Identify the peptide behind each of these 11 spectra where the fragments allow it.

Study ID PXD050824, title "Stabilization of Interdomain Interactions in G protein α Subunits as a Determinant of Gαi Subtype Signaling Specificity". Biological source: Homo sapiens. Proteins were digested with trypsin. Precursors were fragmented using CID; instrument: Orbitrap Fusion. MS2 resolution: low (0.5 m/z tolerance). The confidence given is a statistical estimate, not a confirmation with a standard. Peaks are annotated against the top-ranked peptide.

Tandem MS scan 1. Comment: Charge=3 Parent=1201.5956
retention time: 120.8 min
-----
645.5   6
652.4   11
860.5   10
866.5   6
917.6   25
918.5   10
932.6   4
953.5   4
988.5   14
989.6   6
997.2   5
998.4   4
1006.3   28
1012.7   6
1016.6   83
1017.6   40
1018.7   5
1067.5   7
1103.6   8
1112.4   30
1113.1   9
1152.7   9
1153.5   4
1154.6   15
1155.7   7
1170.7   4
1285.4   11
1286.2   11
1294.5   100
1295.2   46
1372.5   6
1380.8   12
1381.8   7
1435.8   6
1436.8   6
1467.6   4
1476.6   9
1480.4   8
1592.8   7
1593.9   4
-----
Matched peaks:
652.4  y6
866.5  y8
953.5  y9
1067.5  y10
1154.6  y11
1435.8  y14
932.6  y18^2+
1006.3  y19^2+
1112.4  y21^2+
1294.5  y25^2+
645.5  b4
860.5  b7
917.6  b8
1016.6  b9
1170.7  b11
1380.8  b13
1592.8  b15
1476.6  b28^2+
1285.4  y25-H2O^2+
1152.7  b11-H2O
988.5  a9
918.5  b8 isotope
1017.6  b9 isotope
1155.7  y11 isotope
1381.8  b13 isotope
1436.8  y14 isotope
1593.9  b15 isotope
Rank 1: (+229.16)-NTTVSGAGVPGPLPDFGLEESGHSNSTITTSSTR - highly likely, 90%
Protein match: Desmoglein-2 (DSG2, Q14126)

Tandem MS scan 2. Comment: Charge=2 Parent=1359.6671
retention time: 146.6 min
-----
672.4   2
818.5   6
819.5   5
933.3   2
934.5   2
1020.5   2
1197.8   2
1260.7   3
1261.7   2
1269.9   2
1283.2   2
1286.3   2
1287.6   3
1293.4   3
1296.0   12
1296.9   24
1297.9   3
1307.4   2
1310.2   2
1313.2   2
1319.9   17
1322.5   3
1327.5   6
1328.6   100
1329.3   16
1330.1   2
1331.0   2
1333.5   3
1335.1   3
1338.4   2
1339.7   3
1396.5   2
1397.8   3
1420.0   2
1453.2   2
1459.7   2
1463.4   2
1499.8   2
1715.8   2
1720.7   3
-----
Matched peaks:
818.5  y7
933.3  y8
1020.5  y9
1260.7  b9
1319.9  a10
1261.7  b9 isotope
Rank 1: (+229.16)-LIESLSQM(+15.99)LSM(+15.99)GFSDEGGWLTR - about even, 60% or something unlisted - about even, 40%

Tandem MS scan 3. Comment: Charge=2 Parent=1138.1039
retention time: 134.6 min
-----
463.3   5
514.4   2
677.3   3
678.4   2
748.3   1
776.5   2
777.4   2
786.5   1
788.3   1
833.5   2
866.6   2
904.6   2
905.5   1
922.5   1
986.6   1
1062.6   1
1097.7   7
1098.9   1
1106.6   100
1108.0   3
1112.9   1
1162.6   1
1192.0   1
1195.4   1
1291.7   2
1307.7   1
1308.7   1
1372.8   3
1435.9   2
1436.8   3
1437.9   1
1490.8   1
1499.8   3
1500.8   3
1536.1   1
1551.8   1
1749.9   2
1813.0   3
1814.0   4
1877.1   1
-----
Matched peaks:
463.3  y2
1499.8  y12
514.4  b3
677.3  b4
776.5  b5
833.5  b6
904.6  b7
1813.0  b15
1097.7  y7-NH3
678.4  b4 isotope
905.5  b7 isotope
1098.9  y7-NH3 isotope
1500.8  y12 isotope
Rank 1: (+229.16)-AVNYVGAGTVEFIM(+15.99)DSK(+229.16) - highly likely, 90%
Protein match: Methylcrotonoyl-CoA carboxylase subunit alpha, mitochondrial (MCCC1, Q96RQ3)

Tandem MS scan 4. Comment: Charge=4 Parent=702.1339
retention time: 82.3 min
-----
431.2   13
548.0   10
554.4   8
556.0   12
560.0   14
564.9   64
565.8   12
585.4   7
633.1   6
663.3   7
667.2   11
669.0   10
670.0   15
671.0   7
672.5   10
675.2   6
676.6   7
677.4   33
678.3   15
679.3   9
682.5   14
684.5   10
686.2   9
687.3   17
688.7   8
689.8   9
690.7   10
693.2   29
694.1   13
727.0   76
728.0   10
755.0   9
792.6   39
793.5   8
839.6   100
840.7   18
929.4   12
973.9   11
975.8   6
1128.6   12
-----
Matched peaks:
431.2  y3
672.5  y5
1128.6  y10
564.9  y10^2+
677.4  y12^2+
633.1  b10^2+
676.6  b11^2+
727.0  b12^2+
839.6  b14^2+
684.5  a4
Rank 1: (+229.16)-QRPTLLPATGSTPQPGSSQQIQQR - highly likely, 90%
Protein match: Apoptosis-stimulating of p53 protein 1 (PPP1R13B, Q96KQ4)

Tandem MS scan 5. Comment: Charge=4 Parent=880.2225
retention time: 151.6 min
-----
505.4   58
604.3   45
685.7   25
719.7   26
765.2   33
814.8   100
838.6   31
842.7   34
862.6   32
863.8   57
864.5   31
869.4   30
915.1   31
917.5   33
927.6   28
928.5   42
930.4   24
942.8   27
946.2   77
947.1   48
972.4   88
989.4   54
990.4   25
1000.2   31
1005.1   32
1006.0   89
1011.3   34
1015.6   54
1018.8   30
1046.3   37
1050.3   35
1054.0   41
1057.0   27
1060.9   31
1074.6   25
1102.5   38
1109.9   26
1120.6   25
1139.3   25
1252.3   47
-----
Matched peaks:
505.4  y2
604.3  y3
1074.6  y7
946.2  y14^2+
989.4  y15^2+
1046.3  y16^2+
1139.3  y18^2+
1252.3  y20^2+
928.5  b6
1015.6  b7
814.8  b13^2+
1050.3  b17^2+
927.6  y6 or b15^2+
Rank 1: (+229.16)-MVLQNLSPEADLSPENMITMFPLLVEK(+229.16) - highly likely, 90%
Protein match: Probable ATP-dependent RNA helicase DDX60 (DDX60, Q8IY21)

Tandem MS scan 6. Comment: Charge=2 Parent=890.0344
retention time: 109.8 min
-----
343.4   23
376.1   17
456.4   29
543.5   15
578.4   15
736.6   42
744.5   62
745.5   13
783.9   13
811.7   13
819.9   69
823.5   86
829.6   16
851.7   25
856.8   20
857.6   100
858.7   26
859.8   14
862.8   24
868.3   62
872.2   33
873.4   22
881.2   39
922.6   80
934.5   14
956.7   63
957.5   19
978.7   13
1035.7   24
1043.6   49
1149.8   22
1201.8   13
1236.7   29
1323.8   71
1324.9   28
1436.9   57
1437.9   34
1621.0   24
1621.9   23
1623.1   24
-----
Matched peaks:
376.1  y1
578.4  y3
736.6  y5
823.5  y6
922.6  y7
1035.7  y8
1149.8  y9
1236.7  y10
1323.8  y11
1436.9  y12
343.4  b1
456.4  b2
543.5  b3
744.5  b5
857.6  b6
956.7  b7
1043.6  b8
1201.8  b10
829.6  a6
881.2  precursor-H2O^2+
745.5  b5 isotope
858.7  b6 isotope
957.5  b7 isotope
1324.9  y11 isotope
1437.9  y12 isotope
Rank 1: (+229.16)-IISSNIVSGTTTK(+229.16) - almost certain, 99%
Protein match: BRCA2-interacting transcriptional repressor EMSY (EMSY, Q7Z589)

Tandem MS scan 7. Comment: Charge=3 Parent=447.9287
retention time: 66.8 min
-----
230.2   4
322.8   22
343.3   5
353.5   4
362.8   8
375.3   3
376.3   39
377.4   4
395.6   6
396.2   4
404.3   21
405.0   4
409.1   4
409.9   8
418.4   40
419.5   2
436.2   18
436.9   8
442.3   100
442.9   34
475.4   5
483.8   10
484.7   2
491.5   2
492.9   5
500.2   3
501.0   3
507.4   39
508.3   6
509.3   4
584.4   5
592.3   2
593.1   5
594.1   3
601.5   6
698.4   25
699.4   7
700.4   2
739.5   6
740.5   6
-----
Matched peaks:
376.3  y1
507.4  y2
322.8  y3^2+
343.3  b1
584.4  b4
698.4  b5
418.4  b6^2+
483.8  b7^2+
442.3  precursor-H2O^3+
377.4  y1 isotope
508.3  y2 isotope
699.4  b5 isotope
Rank 1: (+229.16)-LPSGNHMK(+229.16) - almost certain, 99%
Protein match: Cell surface glycoprotein MUC18 (MCAM, P43121)

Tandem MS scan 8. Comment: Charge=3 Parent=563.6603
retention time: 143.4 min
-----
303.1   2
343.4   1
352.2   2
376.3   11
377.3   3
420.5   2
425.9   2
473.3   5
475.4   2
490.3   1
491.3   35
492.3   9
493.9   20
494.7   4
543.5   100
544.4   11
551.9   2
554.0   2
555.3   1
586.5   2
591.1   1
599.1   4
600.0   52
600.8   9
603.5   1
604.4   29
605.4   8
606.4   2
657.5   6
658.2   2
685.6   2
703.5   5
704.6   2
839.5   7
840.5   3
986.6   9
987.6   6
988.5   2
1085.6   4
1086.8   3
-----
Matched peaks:
376.3  y1
491.3  y2
604.4  y3
703.5  y4
425.9  y5^2+
839.5  b5
986.6  b6
493.9  b6^2+
1085.6  b7
543.5  b7^2+
600.0  b8^2+
657.5  b9^2+
473.3  y2-H2O
586.5  y3-H2O
377.3  y1 isotope
492.3  y2 isotope
605.4  y3 isotope
704.6  y4 isotope
840.5  b5 isotope
987.6  b6 isotope
1086.8  b7 isotope
Rank 1: (+229.16)-AFDLYFVLDK(+229.16) - almost certain, 99%
Protein match: Anthrax toxin receptor 2 (ANTXR2, P58335)

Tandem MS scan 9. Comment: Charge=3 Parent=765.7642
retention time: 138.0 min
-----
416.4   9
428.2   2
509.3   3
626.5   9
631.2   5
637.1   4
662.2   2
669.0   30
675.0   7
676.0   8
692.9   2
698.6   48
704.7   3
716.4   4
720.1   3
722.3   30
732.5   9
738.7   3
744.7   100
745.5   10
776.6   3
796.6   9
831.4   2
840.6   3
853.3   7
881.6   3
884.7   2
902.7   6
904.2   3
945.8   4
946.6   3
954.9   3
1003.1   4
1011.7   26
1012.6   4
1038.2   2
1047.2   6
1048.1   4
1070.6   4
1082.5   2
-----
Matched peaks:
716.4  b2
831.4  b3
416.4  b3^2+
626.5  b7^2+
676.0  b8^2+
732.5  b9^2+
796.6  b10^2+
902.7  b12^2+
698.6  b2-H2O
Rank 1: (+229.16)-EK(+229.16)DGEFSVLQLVGM(+15.99)LR - almost certain, 99%
Protein match: Ephrin type-A receptor 2 (EPHA2, P29317)

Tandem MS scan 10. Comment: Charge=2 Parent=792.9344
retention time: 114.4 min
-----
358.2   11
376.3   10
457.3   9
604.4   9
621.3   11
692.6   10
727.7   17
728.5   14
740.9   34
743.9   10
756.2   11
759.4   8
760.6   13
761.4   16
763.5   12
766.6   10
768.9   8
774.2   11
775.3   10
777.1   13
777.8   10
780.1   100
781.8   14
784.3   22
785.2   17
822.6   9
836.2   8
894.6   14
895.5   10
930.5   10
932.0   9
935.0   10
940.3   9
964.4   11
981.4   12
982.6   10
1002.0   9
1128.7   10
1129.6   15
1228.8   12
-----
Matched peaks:
376.3  y1
621.3  y3
692.6  y4
763.5  y5
894.6  y6
981.4  y7
1128.7  y8
358.2  b1
457.3  b2
604.4  b3
822.6  b5
964.4  b7 or y7-NH3
784.3  precursor-H2O^2+
895.5  y6 isotope
982.6  y7 isotope
Rank 1: (+229.16)-QVFSMAAMNK(+229.16) - almost certain, 99%
Protein match: Sterile alpha motif domain-containing protein 1 (SAMD1, Q6SPF0)

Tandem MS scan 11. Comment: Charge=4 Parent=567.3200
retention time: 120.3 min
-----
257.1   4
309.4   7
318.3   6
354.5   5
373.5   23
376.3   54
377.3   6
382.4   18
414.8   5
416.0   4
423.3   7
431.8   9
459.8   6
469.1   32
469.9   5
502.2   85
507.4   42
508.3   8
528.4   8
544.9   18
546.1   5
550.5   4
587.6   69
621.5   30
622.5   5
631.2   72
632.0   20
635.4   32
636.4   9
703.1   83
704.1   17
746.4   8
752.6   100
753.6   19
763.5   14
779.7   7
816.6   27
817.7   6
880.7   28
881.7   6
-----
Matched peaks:
376.3  y1
507.4  y2
635.4  y3
318.3  y3^2+
763.5  y4
382.4  y4^2+
431.8  y5^2+
416.0  b5^2+
528.4  b7^2+
621.5  b8^2+
703.1  b9^2+
752.6  b10^2+
816.6  b11^2+
880.7  b12^2+
746.4  y4-NH3
377.3  y1 isotope
508.3  y2 isotope
636.4  y3 isotope
Rank 1: (+229.16)-RPTFVPQWYVQQMK(+229.16) - almost certain, 99%
Protein match: Zinc finger CCCH-type antiviral protein 1 (ZC3HAV1, Q7Z2W4)